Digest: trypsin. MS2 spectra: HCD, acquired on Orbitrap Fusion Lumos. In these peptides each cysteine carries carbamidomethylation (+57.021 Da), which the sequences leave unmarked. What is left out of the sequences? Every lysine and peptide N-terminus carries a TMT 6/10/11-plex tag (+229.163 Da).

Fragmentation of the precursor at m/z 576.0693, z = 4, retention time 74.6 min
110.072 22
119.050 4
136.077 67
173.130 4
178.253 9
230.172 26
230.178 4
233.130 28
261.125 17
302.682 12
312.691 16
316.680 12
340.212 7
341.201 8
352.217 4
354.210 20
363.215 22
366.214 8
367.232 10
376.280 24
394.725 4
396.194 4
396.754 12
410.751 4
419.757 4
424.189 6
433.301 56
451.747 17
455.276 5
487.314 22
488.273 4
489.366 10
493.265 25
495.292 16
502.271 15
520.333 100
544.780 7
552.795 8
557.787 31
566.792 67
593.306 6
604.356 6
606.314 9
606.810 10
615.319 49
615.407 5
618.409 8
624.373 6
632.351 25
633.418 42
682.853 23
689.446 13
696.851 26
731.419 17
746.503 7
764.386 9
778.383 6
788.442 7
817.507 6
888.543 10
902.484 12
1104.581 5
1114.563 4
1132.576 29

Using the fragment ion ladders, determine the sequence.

With a charge of 4+, the precursor at m/z 576.0693 amounts to 2300.248 Da as a neutral molecule.

y series read C-terminus first; origin at water plus a proton (19.018):
y1 376.280: +357.262 = K(+229.16)
y2 433.301: +57.021 = G
y3 520.333: +87.032 = S
y4 633.418: +113.085 = L/I
y5 746.503: +113.085 = L/I
Last y -> MH+ (whole peptide): 1554.75 = a gap, not read here

Stepping through the b ions from the N-terminus, beginning from a proton (1.007):
b1 367.232: +366.225 = H with the terminal +229.16
b2 495.292: +128.060 = Q
b3 632.351: +137.059 = H
b4 731.419: +99.068 = V
b5 788.442: +57.023 = G
b6 902.484: +114.042 = N
b8 1132.576: +230.092 = a gap consistent with E + T, or M + V

From b 1132.576, y 746.503 and the neutral mass: 423.18 = a gap, not read here

That gives HQHVGN[230.092][423.18]LLSGK; these steps do not settle the rest. Each L may be isoleucine.

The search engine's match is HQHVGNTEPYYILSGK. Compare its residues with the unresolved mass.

230.092 Da is TE, whose residues add up to 230.090.
423.18 Da is PYY, whose residues add up to 423.179.
Its calculated mass is 2300.232 Da, and the precursor gives 2300.248.

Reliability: almost certain
What each peak is:
Imm-H	110.072
Imm-Y	136.077
cleaved tag	230.172
int(PY-CO)	233.130
int(PY)	261.125
b3^2	316.680
b4^2	366.214
b1	367.232
y1	376.280
b5^2	394.725
int(PYY)	424.189
y2	433.301
b6^2	451.747
b7-H2O^2	493.265
b2	495.292
b7^2	502.271
y3	520.333
b8-H2O^2	557.787
b8^2	566.792
a3	604.356
b9-H2O^2	606.314
b9-NH3^2	606.810
b9^2	615.319
y4-H2O	615.407
b3	632.351
y4	633.418
b10^2	696.851
b4	731.419
y5	746.503
b11^2	778.383
b5	788.442
b6	902.484
a8	1104.581
b8-H2O	1114.563
b8	1132.576